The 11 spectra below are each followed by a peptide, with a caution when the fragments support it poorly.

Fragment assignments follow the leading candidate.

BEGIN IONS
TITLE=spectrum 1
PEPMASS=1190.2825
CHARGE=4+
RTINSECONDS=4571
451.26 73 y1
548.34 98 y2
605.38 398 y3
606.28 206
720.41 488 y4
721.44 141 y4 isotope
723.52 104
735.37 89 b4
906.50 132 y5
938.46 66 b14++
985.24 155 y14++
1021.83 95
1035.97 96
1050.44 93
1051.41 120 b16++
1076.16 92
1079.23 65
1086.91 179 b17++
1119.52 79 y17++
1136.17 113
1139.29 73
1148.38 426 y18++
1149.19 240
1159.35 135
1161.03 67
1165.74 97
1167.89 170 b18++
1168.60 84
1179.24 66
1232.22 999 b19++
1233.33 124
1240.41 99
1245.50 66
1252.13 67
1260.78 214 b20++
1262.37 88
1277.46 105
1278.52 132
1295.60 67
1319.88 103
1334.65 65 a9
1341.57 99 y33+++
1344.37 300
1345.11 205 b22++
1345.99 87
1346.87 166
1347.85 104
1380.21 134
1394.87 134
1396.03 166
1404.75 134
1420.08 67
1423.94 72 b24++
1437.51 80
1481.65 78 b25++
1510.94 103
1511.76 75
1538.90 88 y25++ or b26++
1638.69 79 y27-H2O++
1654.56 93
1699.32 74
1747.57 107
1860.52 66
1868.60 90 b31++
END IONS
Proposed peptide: (+304.21)-NTNTPNN(+0.98)WDTAFGHPQAYQGPATGDDDDWDEDWDGPK(+304.21) isolated at M+1
Assignment confidence: very weak, 30%
Not ruled out: (+304.21)-NTNTPN(+0.98)NWDTAFGHPQAYQGPATGDDDDWDEDWDGPK(+304.21) isolated at M+1 (very weak, 30%); (+304.21)-NTNTPNNWDTAFGHPQAYQGPATGDDDDWDEDWDGPK(+304.21) isolated at M+2 (very weak, 15%); (+304.21)-N(+0.98)TNTPNNWDTAFGHPQAYQGPATGDDDDWDEDWDGPK(+304.21) isolated at M+1 (very weak, 5%); none of these (very weak, 20%)

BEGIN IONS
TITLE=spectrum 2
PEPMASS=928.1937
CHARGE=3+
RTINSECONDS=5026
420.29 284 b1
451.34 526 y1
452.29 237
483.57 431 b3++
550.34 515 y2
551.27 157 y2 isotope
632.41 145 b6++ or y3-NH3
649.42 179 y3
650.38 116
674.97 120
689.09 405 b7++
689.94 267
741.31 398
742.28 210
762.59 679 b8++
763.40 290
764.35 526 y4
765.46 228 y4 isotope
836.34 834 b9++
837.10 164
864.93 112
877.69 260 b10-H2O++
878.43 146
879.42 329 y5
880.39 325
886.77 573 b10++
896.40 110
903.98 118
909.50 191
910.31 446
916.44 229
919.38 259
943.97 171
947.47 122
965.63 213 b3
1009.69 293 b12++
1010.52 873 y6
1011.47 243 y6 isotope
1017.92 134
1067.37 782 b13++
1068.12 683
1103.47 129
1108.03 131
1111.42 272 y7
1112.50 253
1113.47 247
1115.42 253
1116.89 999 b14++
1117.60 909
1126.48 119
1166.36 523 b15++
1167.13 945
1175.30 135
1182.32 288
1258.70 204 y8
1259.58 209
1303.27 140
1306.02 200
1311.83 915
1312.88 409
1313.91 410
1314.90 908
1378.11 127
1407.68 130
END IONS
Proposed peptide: (+304.21)-DLK(+304.21)PSNIFFTMDDVVK(+304.21) isolated at M+1
Assignment confidence: strong, 95%
Not ruled out: (+304.21)-DLK(+304.21)PSN(+0.98)IFFTMDDVVK(+304.21) (very weak, 5%)
Share of listed intensity explained: 47%
Cleavages seen: 11 of 15
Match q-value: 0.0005

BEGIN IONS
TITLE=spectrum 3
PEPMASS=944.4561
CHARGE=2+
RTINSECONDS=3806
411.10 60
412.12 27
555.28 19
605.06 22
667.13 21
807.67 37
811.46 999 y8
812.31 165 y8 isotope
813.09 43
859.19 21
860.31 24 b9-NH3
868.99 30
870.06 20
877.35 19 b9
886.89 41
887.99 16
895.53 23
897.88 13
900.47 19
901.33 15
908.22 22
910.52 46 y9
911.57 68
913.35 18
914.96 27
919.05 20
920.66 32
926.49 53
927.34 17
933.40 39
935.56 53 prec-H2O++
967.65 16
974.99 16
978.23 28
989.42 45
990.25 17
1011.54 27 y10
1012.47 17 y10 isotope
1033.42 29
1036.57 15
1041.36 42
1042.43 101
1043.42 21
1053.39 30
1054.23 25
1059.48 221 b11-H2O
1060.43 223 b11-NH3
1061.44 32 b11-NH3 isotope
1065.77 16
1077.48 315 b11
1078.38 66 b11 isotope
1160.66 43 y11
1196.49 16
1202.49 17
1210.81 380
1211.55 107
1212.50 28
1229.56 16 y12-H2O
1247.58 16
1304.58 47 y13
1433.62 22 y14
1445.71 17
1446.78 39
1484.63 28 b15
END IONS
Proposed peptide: GNLGLEGSC(+45.99)TVPPNVATGR
Assignment confidence: very strong, 99%
Not ruled out: none in contention
Share of listed intensity explained: 58%
Cleavages seen: 7 of 18
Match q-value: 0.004

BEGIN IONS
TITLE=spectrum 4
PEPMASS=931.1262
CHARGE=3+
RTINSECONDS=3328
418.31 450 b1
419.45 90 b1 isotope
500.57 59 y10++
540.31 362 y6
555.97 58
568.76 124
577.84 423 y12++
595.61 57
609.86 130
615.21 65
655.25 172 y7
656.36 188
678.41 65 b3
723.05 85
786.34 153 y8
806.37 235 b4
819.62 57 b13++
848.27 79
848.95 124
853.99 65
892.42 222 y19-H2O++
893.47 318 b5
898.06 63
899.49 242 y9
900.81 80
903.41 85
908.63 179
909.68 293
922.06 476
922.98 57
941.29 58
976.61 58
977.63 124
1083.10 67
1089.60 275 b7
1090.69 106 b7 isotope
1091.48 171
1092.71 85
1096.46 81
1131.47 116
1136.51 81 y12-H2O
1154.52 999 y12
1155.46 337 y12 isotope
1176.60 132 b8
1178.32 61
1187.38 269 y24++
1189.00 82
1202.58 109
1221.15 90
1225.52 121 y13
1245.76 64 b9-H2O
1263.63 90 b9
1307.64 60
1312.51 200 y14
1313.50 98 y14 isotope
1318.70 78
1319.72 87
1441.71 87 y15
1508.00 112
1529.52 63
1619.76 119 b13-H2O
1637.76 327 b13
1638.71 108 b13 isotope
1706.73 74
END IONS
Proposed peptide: (+304.21)-IPYQSPVSSSESAPGTIMN(+0.98)GHGGGR
Assignment confidence: very strong, 98%
Not ruled out: none in contention
Share of listed intensity explained: 62%
Cleavages seen: 16 of 24
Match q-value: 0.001

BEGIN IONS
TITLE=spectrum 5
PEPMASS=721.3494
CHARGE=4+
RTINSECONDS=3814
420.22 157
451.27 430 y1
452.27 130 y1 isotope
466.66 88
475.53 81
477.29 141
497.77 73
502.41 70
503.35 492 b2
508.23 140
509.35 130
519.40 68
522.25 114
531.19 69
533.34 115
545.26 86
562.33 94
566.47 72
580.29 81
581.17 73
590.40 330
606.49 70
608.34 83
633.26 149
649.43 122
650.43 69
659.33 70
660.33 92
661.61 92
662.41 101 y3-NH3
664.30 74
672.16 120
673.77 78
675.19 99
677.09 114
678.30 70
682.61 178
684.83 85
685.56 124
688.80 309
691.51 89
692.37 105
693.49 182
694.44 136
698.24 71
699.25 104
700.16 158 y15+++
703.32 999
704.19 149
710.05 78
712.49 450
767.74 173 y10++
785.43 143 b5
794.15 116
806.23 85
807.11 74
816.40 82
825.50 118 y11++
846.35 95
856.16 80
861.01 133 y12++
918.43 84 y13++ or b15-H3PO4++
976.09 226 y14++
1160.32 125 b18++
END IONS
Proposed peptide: (+304.21)-VVPGQFDDADSSDS(+79.97)ENRDLK(+304.21)
Assignment confidence: very weak, 35%
Not ruled out: (+304.21)-VVPGQFDDADSS(+79.97)DSENRDLK(+304.21) (very weak, 35%); (+304.21)-VVPGQFDDADS(+79.97)SDSENRDLK(+304.21) (very weak, 30%)

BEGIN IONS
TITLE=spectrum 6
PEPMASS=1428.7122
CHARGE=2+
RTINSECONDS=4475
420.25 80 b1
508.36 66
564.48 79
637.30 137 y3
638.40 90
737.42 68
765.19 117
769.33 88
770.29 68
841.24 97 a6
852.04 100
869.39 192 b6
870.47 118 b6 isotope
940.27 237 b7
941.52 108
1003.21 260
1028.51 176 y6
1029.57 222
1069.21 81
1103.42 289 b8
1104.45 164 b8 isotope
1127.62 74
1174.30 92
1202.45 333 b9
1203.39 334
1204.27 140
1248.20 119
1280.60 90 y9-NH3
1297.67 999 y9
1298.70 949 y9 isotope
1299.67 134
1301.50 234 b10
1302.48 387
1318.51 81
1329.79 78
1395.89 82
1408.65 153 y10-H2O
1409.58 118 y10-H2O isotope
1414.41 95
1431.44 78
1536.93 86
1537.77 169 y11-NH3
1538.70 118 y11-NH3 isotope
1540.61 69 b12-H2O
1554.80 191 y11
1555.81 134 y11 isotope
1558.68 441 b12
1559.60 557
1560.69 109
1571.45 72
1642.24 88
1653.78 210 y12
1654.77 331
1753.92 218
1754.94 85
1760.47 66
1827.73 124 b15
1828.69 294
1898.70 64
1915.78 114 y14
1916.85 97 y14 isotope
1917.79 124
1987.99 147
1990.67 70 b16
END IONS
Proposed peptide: (+304.21)-DGSC(+45.99)GVAYVVQEPGDYEVSVK(+304.21) isolated at M+1
Assignment confidence: very strong, 99%
Not ruled out: none in contention
Share of listed intensity explained: 54%
Cleavages seen: 10 of 20
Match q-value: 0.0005

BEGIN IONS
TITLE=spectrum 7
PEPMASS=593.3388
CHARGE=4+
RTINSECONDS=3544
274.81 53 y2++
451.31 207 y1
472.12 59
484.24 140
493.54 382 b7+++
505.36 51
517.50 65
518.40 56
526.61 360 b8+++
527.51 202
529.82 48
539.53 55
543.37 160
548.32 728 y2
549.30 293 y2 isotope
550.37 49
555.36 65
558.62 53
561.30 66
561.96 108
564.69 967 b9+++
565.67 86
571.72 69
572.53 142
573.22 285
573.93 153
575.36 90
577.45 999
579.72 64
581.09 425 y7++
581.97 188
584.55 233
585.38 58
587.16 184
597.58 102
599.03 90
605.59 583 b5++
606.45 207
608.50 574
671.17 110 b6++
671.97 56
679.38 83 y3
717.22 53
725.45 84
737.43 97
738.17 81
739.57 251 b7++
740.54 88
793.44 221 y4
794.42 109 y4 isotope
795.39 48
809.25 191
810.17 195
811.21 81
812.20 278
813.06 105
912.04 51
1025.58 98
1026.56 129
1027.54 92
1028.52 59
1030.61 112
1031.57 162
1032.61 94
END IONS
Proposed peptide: (+304.21)-LK(+304.21)M(+15.99)PDMHVNMPK(+304.21) isolated at M+1
Assignment confidence: moderate, 65%
Not ruled out: (+304.21)-LK(+304.21)MPDM(+15.99)HVNMPK(+304.21) isolated at M+1 (very weak, 30%)

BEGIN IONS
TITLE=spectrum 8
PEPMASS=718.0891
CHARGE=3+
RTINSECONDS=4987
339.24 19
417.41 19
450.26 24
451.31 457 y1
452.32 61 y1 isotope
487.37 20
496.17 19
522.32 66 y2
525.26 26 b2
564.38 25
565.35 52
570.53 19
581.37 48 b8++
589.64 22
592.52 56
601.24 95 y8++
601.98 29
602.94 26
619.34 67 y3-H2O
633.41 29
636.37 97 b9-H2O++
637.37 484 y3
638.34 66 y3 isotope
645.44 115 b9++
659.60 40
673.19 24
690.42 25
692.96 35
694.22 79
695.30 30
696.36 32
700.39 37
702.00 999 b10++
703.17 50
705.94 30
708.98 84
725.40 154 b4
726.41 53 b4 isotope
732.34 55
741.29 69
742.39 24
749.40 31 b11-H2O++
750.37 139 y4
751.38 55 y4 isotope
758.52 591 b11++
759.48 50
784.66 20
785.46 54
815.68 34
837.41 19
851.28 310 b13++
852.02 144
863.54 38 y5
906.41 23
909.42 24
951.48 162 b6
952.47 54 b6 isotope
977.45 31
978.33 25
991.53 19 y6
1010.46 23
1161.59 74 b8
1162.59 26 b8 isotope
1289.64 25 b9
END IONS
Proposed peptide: (+304.21)-GYSLPEPIQLLN(+0.98)AK(+304.21)
Assignment confidence: very strong, 98%
Not ruled out: none in contention
Share of listed intensity explained: 75%
Cleavages seen: 9 of 13
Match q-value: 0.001

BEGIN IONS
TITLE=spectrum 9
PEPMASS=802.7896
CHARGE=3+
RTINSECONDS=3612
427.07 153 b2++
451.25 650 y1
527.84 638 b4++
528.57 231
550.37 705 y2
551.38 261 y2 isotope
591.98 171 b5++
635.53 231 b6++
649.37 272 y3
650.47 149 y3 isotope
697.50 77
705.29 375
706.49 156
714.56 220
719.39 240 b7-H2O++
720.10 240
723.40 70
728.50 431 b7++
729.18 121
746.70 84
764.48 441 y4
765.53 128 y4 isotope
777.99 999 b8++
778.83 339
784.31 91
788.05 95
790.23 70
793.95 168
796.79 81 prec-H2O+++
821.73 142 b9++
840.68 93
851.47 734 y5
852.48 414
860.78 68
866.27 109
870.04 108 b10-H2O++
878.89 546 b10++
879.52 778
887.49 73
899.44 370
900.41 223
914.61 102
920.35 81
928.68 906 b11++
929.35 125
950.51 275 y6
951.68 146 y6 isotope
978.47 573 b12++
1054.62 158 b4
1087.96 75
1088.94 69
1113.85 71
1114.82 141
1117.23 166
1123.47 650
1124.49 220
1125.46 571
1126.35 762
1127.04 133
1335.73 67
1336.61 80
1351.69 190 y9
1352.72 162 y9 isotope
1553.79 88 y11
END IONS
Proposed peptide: (+304.21)-K(+304.21)DSDQSWVSDVVK(+304.21) isolated at M+1
Assignment confidence: very strong, 99%
Not ruled out: none in contention
Share of listed intensity explained: 55%
Cleavages seen: 10 of 12
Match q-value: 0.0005

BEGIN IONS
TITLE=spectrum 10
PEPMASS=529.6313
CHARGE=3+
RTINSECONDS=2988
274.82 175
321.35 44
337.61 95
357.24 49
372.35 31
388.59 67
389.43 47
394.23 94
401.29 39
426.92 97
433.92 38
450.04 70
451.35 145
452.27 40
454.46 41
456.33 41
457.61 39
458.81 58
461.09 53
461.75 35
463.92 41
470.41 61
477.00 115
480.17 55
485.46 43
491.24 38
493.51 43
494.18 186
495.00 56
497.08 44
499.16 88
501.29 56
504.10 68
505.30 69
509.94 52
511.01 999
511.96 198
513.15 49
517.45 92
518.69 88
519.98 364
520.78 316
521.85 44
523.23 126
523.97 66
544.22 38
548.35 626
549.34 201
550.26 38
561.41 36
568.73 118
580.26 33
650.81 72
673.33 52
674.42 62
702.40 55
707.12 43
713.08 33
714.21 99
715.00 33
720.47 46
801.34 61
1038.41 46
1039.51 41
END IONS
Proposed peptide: not identified

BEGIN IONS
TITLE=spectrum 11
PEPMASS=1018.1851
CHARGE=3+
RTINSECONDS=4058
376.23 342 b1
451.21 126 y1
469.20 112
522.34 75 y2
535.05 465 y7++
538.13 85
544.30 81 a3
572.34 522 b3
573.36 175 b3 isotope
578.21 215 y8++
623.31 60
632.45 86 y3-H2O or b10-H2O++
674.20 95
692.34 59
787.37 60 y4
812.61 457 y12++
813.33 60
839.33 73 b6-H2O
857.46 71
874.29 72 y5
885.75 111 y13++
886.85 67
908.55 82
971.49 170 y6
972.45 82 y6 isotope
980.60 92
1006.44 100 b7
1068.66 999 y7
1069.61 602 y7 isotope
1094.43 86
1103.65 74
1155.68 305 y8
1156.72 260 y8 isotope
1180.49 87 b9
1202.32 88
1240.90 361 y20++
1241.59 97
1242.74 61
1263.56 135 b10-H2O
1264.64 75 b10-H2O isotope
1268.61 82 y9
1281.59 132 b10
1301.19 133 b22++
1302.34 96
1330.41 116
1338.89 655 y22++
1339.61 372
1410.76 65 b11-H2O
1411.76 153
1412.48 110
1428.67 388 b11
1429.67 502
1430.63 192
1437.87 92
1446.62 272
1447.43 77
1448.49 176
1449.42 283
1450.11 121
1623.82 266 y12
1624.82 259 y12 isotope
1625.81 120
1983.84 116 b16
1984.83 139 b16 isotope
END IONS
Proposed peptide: (+304.21)-APVPSTC(+45.99)SSTFPEELSPPSHQAK(+304.21) isolated at M+1
Assignment confidence: very strong, 99%
Not ruled out: none in contention
Share of listed intensity explained: 68%
Cleavages seen: 14 of 22
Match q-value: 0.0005

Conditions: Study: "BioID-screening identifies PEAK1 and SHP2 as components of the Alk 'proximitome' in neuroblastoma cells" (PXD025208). Source organism: Homo sapiens. Streptavidin pull-down of biotinylated proteins, on-bead LysC/trypsin digestion, TMTpro 16-plex labelling, high-pH reversed-phase fractionation into 5 fractions; nanoLC C18 on Orbitrap Fusion Lumos, SPS-MS3 reporter quantitation. Sample details: strain: neuroblastoma cell line expressing inducible ALK-BirA*; material: cells; extract: streptavidin pull-down of biotinylated proteins. Digestion of the proteins employed trypsin. Instrument = Orbitrap Fusion Lumos; fragmentation = CID. Fragments were measured at unit resolution, so match them within 0.5 m/z.